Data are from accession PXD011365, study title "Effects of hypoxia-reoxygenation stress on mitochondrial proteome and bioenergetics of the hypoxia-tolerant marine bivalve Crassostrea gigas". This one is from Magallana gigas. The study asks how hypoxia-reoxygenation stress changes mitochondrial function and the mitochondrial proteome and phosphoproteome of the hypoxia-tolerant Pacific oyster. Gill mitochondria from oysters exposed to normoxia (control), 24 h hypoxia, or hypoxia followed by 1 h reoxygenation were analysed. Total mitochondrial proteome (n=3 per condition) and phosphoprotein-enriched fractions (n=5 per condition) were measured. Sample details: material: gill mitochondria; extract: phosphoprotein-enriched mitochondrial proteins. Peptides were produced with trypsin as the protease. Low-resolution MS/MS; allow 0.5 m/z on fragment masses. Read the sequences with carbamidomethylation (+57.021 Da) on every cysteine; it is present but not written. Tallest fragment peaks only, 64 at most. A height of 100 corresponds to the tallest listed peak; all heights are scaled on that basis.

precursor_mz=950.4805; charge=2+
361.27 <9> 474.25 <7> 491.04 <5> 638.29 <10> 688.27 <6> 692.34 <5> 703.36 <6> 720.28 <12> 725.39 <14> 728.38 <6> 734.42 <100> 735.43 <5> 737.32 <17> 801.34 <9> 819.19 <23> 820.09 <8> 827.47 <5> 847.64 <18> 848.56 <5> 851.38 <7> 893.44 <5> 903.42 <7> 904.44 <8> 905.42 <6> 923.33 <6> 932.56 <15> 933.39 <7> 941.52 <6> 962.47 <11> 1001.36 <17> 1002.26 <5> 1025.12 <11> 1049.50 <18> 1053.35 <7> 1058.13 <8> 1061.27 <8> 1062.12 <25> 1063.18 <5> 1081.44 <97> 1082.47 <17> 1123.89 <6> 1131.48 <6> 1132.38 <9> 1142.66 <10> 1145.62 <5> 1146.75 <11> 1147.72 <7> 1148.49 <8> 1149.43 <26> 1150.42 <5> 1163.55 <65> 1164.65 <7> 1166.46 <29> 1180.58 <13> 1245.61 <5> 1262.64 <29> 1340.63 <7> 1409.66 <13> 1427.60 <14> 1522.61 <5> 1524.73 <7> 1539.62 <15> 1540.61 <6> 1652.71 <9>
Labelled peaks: [(361.27, "y3 +ITK"), (474.25, "y4 +I"), (734.42, "y6 +PY"), (847.64, "y7 +I"), (962.47, "y8 +D"), (1049.50, "y9 +S"), (1163.55, "y10 +N"), (1262.64, "y11 +V"), (1409.66, "y12 +F"), (1524.73, "y13 +D"), (893.44, "y15^2 +FN"), (491.04, "b4"), (638.29, "b5 +F"), (737.32, "b6 +V"), (851.38, "b7 +N"), (1053.35, "b9 +SD"), (1166.46, "b10 +I"), (1539.62, "b13 +PYI"), (1652.71, "b14 +I"), (1145.62, "y10-18"), (720.28, "b6-17"), (1148.49, "b10-18"), (1149.43, "b10-17"), (1522.61, "b13-17"), (941.52, "parent-18^2"), (735.43, "y6 iso1"), (848.56, "y7 iso1"), (1150.42, "b10-17 iso1"), (1164.65, "y10 iso1"), (1540.61, "b13 iso1")]
Peptide call: NFNDFVNSDIPYIITK (99%)
Calculated monoisotopic mass: 1898.9414 Da
Error: +2.6 ppm
Matched intensity: 53%
Cleavages seen: 12 of 15
Residues the ladder does not order: F2-N3, P11-Y12, T15-K16